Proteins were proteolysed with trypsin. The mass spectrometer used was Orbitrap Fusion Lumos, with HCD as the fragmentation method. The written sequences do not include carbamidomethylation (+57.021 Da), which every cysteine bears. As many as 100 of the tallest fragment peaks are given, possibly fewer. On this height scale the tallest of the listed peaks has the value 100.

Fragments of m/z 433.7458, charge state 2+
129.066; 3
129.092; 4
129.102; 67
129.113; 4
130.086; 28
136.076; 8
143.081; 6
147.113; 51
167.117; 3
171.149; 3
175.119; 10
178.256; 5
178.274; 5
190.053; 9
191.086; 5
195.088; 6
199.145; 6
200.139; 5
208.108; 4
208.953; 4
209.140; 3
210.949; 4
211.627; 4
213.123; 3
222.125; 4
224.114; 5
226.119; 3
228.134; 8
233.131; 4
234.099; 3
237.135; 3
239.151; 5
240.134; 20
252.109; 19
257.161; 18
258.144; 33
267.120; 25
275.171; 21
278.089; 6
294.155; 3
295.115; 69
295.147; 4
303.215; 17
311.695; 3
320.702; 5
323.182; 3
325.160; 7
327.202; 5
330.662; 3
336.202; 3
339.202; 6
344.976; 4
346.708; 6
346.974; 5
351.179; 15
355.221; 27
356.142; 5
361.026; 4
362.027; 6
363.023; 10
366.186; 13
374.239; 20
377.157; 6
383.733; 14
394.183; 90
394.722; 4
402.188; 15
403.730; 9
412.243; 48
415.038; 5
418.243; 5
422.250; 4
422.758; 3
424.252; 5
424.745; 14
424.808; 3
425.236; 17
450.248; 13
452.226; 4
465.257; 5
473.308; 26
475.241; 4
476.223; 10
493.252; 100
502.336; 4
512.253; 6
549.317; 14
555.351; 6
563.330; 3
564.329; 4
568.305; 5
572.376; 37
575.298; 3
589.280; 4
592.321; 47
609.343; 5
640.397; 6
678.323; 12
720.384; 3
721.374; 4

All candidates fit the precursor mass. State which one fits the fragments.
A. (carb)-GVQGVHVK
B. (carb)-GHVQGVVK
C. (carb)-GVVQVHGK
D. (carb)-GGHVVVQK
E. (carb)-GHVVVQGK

D = (carb)-GGHVVVQK. b and y ions matched in the spectrum: 3 for A, 3 for B, 3 for C, 12 for D and 3 for E.

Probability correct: 90%
Annotation:
y1: 147.113
y2: 275.171
y3: 374.239
y4: 473.308
y5: 572.376
y6++: 355.221
y7++: 383.733
b3: 295.115
b4: 394.183
b5: 493.252
b6: 592.321
b7: 720.384
y1-H2O: 129.102
y1-NH3: 130.086
y2-H2O: 257.161
y2-NH3: 258.144
y5-NH3: 555.351
y6-NH3++: 346.708
b5-H2O: 475.241
a3: 267.120
a4: 366.186
a5: 465.257
a6: 564.329
precursor-NH3++: 425.236
VV-CO internal: 171.149
GH internal: 195.088
VV internal: 199.145
VQ-CO internal: 200.139
HV-CO internal: 209.140
VQ internal: 228.134
HV internal: 237.135
GHV internal: 294.155
VVQ internal: 327.202
HVV internal: 336.202